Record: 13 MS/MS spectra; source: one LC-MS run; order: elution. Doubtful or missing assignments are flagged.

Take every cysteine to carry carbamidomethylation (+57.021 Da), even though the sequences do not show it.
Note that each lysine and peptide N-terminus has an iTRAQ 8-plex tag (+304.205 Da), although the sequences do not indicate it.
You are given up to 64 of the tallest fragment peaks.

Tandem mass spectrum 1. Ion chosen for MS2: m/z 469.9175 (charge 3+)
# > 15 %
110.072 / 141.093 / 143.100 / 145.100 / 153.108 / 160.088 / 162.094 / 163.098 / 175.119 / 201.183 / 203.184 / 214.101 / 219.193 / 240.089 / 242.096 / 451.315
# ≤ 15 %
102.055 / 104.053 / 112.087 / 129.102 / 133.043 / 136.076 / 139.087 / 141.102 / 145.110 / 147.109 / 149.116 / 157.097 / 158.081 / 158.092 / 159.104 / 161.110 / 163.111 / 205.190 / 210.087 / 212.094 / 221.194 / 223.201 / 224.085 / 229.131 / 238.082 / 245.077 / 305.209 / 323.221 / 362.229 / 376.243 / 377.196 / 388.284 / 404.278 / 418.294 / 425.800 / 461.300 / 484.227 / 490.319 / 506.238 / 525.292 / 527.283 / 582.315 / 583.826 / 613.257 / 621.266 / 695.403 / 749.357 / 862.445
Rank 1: GYGLVEGHDR with an M+1 precursor
Match probability: 75%
Precursor neutral mass: 1406.731 Da (M+1 peak)
Annotated peaks:
102.055 → Imm-E
110.072 → Imm-H
112.087 → Imm-R-NH3
136.076 → Imm-Y
158.092 → y1-NH3
175.119 → y1
214.101 → y3(2+)
305.209 → tag ion
362.229 → b1
484.227 → y4
525.292 → b2
582.315 → b3
613.257 → y5
695.403 → b4

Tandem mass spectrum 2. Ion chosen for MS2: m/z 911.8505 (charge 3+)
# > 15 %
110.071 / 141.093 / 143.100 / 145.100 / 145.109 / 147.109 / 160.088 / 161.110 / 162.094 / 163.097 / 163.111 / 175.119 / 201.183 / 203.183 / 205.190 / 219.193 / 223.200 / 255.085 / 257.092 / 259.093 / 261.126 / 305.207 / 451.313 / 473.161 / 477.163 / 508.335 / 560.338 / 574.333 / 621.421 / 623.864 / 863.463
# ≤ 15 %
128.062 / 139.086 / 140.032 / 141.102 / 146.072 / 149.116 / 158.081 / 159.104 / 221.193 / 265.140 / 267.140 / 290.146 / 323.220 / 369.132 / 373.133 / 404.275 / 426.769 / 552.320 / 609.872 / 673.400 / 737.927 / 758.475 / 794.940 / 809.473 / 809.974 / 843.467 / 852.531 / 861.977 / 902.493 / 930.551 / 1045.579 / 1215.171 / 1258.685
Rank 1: KDGTHVVENVDATHIGK with an M+1 precursor
Match probability: 99%
PTMs: only the fixed ones
Backbone bonds with an ion: 13 of 16
Precursor neutral mass: 2732.530 Da (M+1 peak)
Annotated peaks:
110.071 → Imm-H
305.207 → tag ion
426.769 → b2(2+)
451.313 → y1
508.335 → y2
574.333 → b5(2+)
621.421 → y3
623.864 → b6(2+)
673.400 → b7(2+)
737.927 → b8(2+)
758.475 → y4
794.940 → b9(2+)
852.531 → b2
861.977 → y13(2+)
930.551 → y6
1045.579 → y7
1258.685 → y9

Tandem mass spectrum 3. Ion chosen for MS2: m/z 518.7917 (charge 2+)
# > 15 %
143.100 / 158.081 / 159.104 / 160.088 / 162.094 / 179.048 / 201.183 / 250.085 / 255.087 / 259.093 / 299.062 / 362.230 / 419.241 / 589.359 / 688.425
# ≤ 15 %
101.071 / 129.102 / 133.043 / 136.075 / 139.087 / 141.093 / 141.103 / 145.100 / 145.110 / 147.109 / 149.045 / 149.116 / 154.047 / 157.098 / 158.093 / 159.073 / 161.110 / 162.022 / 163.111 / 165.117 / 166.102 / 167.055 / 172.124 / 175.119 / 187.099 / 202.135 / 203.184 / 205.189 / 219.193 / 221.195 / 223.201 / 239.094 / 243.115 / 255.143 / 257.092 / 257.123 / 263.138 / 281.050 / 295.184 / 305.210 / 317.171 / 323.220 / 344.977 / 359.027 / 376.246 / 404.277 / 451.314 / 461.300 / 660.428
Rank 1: GVQVVAC
Match probability: 98%
PTMs: only the fixed ones
Backbone bonds with an ion: 6 of 6
Precursor neutral mass: 1035.569 Da
Specificity: one end was not made by the enzyme
Annotated peaks:
101.071 → Imm-Q
133.043 → Imm-C(cam)
179.048 → y1
250.085 → y2
305.210 → tag ion
362.230 → b1
461.300 → b2
589.359 → b3
660.428 → a4
688.425 → b4

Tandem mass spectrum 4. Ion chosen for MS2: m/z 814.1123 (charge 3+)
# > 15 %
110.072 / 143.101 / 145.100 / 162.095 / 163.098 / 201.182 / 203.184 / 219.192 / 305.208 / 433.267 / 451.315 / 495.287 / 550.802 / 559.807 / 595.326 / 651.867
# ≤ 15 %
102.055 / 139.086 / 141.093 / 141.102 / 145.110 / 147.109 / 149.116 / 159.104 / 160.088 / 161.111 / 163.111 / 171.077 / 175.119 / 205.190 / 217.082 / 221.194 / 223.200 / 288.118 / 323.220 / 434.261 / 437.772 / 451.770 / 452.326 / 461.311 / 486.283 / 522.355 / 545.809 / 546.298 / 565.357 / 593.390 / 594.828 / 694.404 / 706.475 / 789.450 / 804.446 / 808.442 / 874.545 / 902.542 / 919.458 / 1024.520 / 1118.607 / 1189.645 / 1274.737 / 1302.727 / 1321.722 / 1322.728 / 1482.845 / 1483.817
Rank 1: RPSSGISEALISENENK with an M+1 precursor
Match probability: 99%
PTMs: only the fixed ones
Backbone bonds with an ion: 12 of 16
Precursor neutral mass: 2439.315 Da (M+1 peak)
Annotated peaks:
102.055 → Imm-E
217.082 → SE internal
288.118 → SEA internal
451.315 → y1
451.770 → b6(2+)
461.311 → b1
486.283 → b7-H2O(2+)
495.287 → b7(2+)
550.802 → b8-H2O(2+)
559.807 → b8(2+)
565.357 → y2
595.326 → b9(2+)
651.867 → b10(2+)
694.404 → y3
789.450 → b5
808.442 → y4
902.542 → b6
1024.520 → y6
1118.607 → b8
1189.645 → b9
1274.737 → a10
1302.727 → b10
1321.722 → y9
1322.728 → y9 iso1

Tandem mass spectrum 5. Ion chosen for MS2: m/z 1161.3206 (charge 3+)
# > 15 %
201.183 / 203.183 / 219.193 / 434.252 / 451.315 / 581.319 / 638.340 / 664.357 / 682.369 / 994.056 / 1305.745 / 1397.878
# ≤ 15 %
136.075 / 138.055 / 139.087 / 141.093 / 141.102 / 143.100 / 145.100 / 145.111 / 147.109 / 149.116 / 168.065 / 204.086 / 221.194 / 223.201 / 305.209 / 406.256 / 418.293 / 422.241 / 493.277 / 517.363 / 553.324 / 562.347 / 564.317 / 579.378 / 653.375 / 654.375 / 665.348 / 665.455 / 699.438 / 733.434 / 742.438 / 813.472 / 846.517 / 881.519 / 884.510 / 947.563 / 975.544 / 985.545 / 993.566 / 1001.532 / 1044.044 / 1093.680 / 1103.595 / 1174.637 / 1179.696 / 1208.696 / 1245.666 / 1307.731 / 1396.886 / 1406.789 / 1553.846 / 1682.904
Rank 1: NLPWKIM[+15.9949]VMPRFYPDRPHQK
Match probability: 25%
Runners-up: TFEVNVLAHFWTTKAFLPAM[+15.9949]TK with an M+1 precursor, probability 15%
More than one sequence is compatible with the scan.
Precursor neutral mass: 3480.940 Da
Annotated peaks, taking the likeliest candidate:
136.075 → Imm-Y
451.315 → y1
562.347 → y2-NH3
579.378 → y2
664.357 → y8-NH3(2+)

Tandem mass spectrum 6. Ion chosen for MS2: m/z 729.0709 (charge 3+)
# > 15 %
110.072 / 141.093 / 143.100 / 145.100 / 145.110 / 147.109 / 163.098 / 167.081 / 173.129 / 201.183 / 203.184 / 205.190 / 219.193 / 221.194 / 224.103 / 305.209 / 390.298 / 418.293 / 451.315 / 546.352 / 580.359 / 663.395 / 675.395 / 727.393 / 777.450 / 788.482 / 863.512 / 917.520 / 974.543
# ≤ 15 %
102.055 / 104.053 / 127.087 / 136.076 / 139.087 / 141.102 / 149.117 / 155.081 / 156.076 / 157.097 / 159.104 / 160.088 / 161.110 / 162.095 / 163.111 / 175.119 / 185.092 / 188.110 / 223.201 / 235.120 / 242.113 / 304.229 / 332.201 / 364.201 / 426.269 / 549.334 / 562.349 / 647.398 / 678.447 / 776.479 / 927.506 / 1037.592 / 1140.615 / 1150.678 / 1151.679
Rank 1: LQEIEGPSVSIM[+15.9949]EK with an M+1 precursor
Match probability: 99%
PTMs: oxidation on M12
Backbone bonds with an ion: 10 of 13
Precursor neutral mass: 2184.191 Da (M+1 peak)
Annotated peaks:
102.055 → Imm-E
104.053 → Imm-M
224.103 → GPS-H2O internal
242.113 → GPS internal
305.209 → tag ion
332.201 → y3-CH4SO(2+)
364.201 → y3(2+)
390.298 → a1
418.293 → b1
451.315 → y1
546.352 → b2
562.349 → y2-H2O
580.359 → y2
647.398 → a3
663.395 → y3-CH4SO
675.395 → b3
727.393 → y3
776.479 → y4-CH4SO
788.482 → b4
863.512 → y5-CH4SO
917.520 → b5
927.506 → y5
974.543 → b6
1140.615 → b8-H2O

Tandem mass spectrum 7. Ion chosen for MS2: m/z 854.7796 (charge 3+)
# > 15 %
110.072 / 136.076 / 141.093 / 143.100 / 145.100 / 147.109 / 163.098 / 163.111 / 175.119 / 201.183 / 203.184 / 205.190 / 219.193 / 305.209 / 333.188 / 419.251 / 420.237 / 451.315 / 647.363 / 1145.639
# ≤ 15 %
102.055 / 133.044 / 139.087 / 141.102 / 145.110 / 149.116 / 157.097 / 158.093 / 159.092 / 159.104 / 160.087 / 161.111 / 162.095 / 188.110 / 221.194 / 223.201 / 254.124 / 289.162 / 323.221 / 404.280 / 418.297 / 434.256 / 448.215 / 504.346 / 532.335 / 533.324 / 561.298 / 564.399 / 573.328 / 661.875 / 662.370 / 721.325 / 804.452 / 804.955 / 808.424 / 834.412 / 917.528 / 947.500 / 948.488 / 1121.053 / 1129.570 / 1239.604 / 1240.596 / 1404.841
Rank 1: NLN[+0.9840]EKDYELLCLDGTR
Match probability: 50%
Runners-up: N[+0.9840]LNEKDYELLCLDGTR, probability 45%
Too few site-determining ions to place the modification firmly.
Precursor neutral mass: 2561.317 Da
Annotated peaks, taking the likeliest candidate:
102.055 → Imm-E
133.044 → Imm-C(cam)
136.076 → Imm-Y
158.093 → y1-NH3
175.119 → y1
333.188 → y3
419.251 → b1
448.215 → y4
504.346 → a2
532.335 → b2
561.298 → y5
647.363 → b3
662.370 → b6(2+)
721.325 → y6
808.424 → b8(2+)
834.412 → y7
947.500 → y8
1239.604 → y10

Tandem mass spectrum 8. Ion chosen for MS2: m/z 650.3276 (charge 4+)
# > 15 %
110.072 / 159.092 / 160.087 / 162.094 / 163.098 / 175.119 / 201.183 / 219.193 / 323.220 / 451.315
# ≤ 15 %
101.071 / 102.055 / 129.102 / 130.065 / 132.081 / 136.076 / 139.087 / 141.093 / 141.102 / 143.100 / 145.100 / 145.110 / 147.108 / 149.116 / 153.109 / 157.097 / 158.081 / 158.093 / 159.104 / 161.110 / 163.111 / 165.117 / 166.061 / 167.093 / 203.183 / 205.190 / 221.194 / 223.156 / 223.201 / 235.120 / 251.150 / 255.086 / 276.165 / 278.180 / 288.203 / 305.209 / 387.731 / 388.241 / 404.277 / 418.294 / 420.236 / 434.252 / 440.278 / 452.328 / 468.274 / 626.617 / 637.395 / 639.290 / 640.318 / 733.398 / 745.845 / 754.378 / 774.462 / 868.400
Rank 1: YGDNNHSQGVNWFHWK with an M+1 precursor
Match probability: 95%
PTMs: only the fixed ones
Backbone bonds with an ion: 8 of 15
Precursor neutral mass: 2597.281 Da (M+1 peak)
Annotated peaks:
101.071 → Imm-Q
110.072 → Imm-H
136.076 → Imm-Y
159.092 → Imm-W
305.209 → tag ion
387.731 → y3(2+)
440.278 → a1
451.315 → y1
468.274 → b1
637.395 → y2
639.290 → b9(2+)
640.318 → b3
745.845 → b11(2+)
774.462 → y3
868.400 → b5

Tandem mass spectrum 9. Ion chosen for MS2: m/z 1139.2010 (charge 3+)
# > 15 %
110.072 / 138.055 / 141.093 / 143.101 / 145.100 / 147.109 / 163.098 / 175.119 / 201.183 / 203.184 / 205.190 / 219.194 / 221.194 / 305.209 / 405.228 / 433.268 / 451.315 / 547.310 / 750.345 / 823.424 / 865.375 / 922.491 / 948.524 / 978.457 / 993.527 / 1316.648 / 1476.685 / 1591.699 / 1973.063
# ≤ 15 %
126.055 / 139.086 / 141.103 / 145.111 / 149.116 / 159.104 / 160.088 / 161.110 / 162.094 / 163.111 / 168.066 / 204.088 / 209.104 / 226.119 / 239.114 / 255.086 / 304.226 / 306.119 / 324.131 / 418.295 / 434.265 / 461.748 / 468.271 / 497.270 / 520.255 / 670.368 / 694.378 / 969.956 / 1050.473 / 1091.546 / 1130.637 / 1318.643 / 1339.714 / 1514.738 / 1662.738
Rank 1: QNFEVAFSSAETHADCPQLLDTEDMVR with an M+1 precursor
Match probability: 99%
PTMs: only the fixed ones
Backbone bonds with an ion: 18 of 26
Precursor neutral mass: 3414.581 Da (M+1 peak)
Annotated peaks:
110.072 → Imm-H
175.119 → y1
209.104 → HA internal
226.119 → PQ internal
239.114 → TH internal
305.209 → tag ion
324.131 → HAD internal
405.228 → y3
433.268 → b1
520.255 → y4
547.310 → b2
694.378 → b3
750.345 → y6
823.424 → b4
865.375 → y7
922.491 → b5
969.956 → b15(2+)
978.457 → y8
993.527 → b6
1091.546 → y9
1316.648 → y11
1476.685 → y12
1514.738 → b11
1591.699 → y13
1662.738 → y14

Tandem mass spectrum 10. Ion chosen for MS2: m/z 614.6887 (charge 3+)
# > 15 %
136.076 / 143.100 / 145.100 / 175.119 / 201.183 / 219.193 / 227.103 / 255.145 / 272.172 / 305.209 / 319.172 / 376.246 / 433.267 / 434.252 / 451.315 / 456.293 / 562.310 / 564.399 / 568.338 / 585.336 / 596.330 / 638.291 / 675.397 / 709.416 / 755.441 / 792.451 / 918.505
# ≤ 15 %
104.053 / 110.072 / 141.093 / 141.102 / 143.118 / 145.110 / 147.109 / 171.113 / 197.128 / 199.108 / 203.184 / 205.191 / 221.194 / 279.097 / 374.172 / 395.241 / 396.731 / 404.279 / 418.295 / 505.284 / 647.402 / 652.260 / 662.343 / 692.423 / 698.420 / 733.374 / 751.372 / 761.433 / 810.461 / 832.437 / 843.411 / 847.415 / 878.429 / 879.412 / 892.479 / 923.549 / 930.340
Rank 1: AGYLTLYGIEALPR with an M+1 precursor
Match probability: 99%
PTMs: only the fixed ones
Backbone bonds with an ion: 12 of 13
Precursor neutral mass: 1841.044 Da (M+1 peak)
Annotated peaks:
136.076 → Imm-Y
143.118 → GI-CO internal
171.113 → GI internal
175.119 → y1
255.145 → y2-NH3
272.172 → y2
376.246 → b1
433.267 → b2
456.293 → y4
568.338 → a3
585.336 → y5
596.330 → b3
698.420 → y6
709.416 → b4
755.441 → y7
792.451 → b5-H2O
810.461 → b5
918.505 → y8
923.549 → b6

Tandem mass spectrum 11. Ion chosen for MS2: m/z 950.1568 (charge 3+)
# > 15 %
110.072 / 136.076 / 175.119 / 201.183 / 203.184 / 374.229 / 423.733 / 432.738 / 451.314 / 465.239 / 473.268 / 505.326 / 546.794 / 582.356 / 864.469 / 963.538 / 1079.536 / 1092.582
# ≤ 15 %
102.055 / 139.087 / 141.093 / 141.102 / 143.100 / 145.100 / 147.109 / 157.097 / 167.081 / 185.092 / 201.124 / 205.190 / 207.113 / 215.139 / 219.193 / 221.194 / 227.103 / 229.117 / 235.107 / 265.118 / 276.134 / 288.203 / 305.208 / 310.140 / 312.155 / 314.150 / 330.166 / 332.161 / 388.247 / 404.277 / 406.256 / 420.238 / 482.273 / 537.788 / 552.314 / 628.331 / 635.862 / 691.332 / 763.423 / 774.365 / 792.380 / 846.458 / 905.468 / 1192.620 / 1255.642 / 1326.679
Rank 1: TVSGNTVEYALTDLEPATEYTLR with an M+1 precursor
Match probability: 99%
PTMs: only the fixed ones
Backbone bonds with an ion: 13 of 22
Precursor neutral mass: 2847.449 Da (M+1 peak)
Annotated peaks:
102.055 → Imm-E
136.076 → Imm-Y
175.119 → y1
288.203 → y2
312.155 → TVE-H2O internal
330.166 → TVE internal
406.256 → b1
505.326 → b2
552.314 → y4
763.423 → b5
846.458 → b6-H2O
864.469 → b6
963.538 → b7
1079.536 → y9
1092.582 → b8
1192.620 → y10
1255.642 → b9
1326.679 → b10

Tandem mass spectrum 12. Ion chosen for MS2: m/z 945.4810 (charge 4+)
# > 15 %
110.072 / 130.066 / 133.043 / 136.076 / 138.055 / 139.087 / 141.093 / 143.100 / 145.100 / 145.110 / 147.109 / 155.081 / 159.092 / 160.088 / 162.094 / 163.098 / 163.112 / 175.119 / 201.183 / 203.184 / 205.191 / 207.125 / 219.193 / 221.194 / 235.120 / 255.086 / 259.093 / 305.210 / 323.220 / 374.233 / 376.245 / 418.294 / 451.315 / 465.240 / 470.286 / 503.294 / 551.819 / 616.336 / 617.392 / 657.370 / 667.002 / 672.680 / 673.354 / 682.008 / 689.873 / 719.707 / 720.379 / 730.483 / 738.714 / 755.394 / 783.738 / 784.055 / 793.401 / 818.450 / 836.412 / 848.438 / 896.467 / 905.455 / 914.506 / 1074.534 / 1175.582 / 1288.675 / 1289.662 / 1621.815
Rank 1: SKDYEFMWNPHLGYILTCPSNLGTGLR with an M+1 precursor
Match probability: 65%
Runners-up: SKDYEFMWN[+0.9840]PHLGYILTCPSNLGTGLR, probability 35%
Deamidation and a 13C precursor both add about 1 Da.
Precursor neutral mass: 3777.895 Da (M+1 peak)
Annotated peaks, taking the likeliest candidate:
110.072 → Imm-H
133.043 → Imm-C(cam)
136.076 → Imm-Y
159.092 → Imm-W
175.119 → y1
207.125 → PH-CO internal
235.120 → PH internal
305.210 → tag ion
470.286 → b3(2+)
503.294 → y5
551.819 → b4(2+)
616.336 → b5(2+)
682.008 → b11(3+)
689.873 → b6(2+)
719.707 → b12(3+)
738.714 → b13(3+)
755.394 → b7(2+)
848.438 → b8(2+)
896.467 → b9-H2O(2+)
905.455 → b9(2+)
914.506 → y9
1074.534 → y10
1175.582 → y11
1288.675 → y12
1621.815 → y15

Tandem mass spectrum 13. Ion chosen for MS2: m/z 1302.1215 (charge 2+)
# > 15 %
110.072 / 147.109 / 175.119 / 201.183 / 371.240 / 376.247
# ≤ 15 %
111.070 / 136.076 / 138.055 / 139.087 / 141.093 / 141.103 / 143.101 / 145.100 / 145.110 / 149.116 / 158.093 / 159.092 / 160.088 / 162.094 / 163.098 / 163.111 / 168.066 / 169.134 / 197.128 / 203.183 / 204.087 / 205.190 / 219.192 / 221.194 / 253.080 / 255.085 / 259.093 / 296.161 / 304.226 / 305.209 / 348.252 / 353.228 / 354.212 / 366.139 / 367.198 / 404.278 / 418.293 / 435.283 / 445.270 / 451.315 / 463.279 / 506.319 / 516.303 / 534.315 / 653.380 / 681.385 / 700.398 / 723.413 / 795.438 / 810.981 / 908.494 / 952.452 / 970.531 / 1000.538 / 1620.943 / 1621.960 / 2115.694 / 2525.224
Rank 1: ASAFNSWFENAEEDLTDPVR with an M+1 precursor
Match probability: 90%
PTMs: only the fixed ones
Backbone bonds with an ion: 8 of 19
Precursor neutral mass: 2602.228 Da (M+1 peak)
Annotated peaks:
158.093 → y1-NH3
159.092 → Imm-W
169.134 → PV-CO internal
175.119 → y1
197.128 → PV internal
259.093 → EE internal
305.209 → tag ion
348.252 → a1
353.228 → y3-H2O
354.212 → y3-NH3
371.240 → y3
376.247 → b1
435.283 → a2
445.270 → b2-H2O
463.279 → b2
506.319 → a3
516.303 → b3-H2O
534.315 → b3
681.385 → b4
700.398 → y6
795.438 → b5

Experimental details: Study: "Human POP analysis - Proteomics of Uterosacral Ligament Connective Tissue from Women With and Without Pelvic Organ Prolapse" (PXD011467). Material from Homo sapiens was analysed. Recorded for this sample: material: uterosacral ligament connective tissue. The protease here was trypsin. Spectrometer: Q Exactive.